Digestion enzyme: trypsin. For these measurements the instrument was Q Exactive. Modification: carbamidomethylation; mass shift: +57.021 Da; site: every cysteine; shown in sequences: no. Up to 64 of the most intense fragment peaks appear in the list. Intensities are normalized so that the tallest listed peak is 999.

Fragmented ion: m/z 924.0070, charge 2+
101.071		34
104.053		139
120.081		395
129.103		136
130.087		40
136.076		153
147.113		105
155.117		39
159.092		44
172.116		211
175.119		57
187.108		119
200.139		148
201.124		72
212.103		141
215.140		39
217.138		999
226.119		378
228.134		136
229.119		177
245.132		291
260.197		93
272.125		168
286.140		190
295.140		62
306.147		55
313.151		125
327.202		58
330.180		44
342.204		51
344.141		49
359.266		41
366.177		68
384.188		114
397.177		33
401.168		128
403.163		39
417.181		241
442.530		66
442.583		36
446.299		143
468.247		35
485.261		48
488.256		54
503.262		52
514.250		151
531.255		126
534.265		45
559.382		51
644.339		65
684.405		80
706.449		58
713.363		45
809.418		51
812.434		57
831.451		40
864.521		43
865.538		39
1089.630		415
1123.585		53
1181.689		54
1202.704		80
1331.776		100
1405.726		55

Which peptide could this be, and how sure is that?
MIGDVELPQSAFLSVLK
Confidence: very strong

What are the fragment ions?
217.138 (a2), 1089.630 (y10), 120.081 (immonium F), 226.119 (int PQ), 245.132 (b2), 417.181 (b4), 286.140 (int IGD), 229.119 (int VE), 272.125 (int GDV), 446.299 (y4), 104.053 (immonium M), 129.103 (y1-H2O), 401.168 (int GDVE), 531.255 (int PQSAF), 313.151 (int PQS), 187.108 (int SV), 384.188 (int PQSA), 147.113 (y1), 260.197 (y2), 1202.704 (y11), 201.124 (int LS), 644.339 (int PQSAFL), 295.140 (int PQS-H2O), 706.449 (y6), 306.147 (int SAF), 342.204 (int VEL), 559.382 (y5), 864.521 (y8), 359.266 (y3), 130.087 (y1-NH3), 468.247 (int ELPQ), 101.071 (immonium Q)

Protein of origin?
Elongation factor 4 (lepA, A0A0B7GSE2, Treponema phagedenis), residues 581 to 597.

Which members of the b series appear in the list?
b2 and b4.

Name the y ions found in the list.
y1, y2, y3, y4, y5, y6, y8, y10 and y11.

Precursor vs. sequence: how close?
From the calculated m/z, 924.0028, an error of +4.6 ppm follows.